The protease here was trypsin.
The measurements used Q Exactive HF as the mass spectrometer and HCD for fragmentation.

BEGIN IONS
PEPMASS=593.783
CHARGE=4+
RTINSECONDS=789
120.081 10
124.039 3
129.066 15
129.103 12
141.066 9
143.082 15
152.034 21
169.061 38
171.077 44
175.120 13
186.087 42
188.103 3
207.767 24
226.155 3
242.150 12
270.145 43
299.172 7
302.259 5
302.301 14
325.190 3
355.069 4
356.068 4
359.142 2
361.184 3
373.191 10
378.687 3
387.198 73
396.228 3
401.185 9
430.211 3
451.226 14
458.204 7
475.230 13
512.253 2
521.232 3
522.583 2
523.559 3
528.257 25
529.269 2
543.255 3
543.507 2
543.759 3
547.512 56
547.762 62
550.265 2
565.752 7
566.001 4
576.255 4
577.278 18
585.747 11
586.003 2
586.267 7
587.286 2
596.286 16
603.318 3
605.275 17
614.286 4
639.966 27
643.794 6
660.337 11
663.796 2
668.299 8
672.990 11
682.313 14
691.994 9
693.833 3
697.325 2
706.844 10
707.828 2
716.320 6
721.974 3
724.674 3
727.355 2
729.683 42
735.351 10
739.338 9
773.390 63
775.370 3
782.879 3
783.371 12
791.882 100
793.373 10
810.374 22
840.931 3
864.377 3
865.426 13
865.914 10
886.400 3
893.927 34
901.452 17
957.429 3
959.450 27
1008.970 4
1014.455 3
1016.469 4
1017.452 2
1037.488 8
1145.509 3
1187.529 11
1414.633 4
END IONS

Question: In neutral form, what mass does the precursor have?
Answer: Neutral mass: 2371.103 Da; formula: (m/z − 1.00728) × 4.

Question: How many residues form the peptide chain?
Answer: Residue count: 24.

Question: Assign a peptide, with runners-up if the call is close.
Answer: GQP(ox)GVMGFP(ox)GPKGNDGAP(ox)GKNGER [0.90]

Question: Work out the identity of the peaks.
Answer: {"120.081": "F immonium", "129.066": "int. GA", "143.082": "int. P(ox)G-CO", "169.061": "b(2)-NH3", "171.077": "int. P(ox)G", "175.120": "y(1)", "186.087": "b(2)", "226.155": "int. PK", "270.145": "int. P(ox)GV", "299.172": "int. P(ox)GK", "361.184": "y(3)", "378.687": "y(7)-NH3^2", "387.198": "y(7)^2", "401.185": "int. P(ox)GVM", "451.226": "y(9)^2", "458.204": "y(4)-NH3", "475.230": "y(4)", "528.257": "y(16)^3", "547.512": "y(22)^4", "547.762": "y(22)^4 M+1", "565.752": "y(11)^2", "577.278": "y(17)^3", "586.267": "b(6)", "596.286": "y(18)^3", "603.318": "y(5)", "605.275": "int. P(ox)GVMGF", "639.966": "y(19)^3", "660.337": "y(6)", "672.990": "y(20)^3", "691.994": "y(21)^3", "706.844": "y(14)^2", "729.683": "y(22)^3", "735.351": "y(15)^2", "773.390": "y(7)", "782.879": "y(16)-H2O^2", "783.371": "y(16)-NH3^2", "791.882": "y(16)^2", "865.426": "y(17)^2", "893.927": "y(18)^2", "901.452": "y(9)", "959.450": "y(19)^2", "1008.970": "y(20)^2", "1016.469": "y(10)", "1037.488": "y(21)^2", "1187.529": "y(12)"}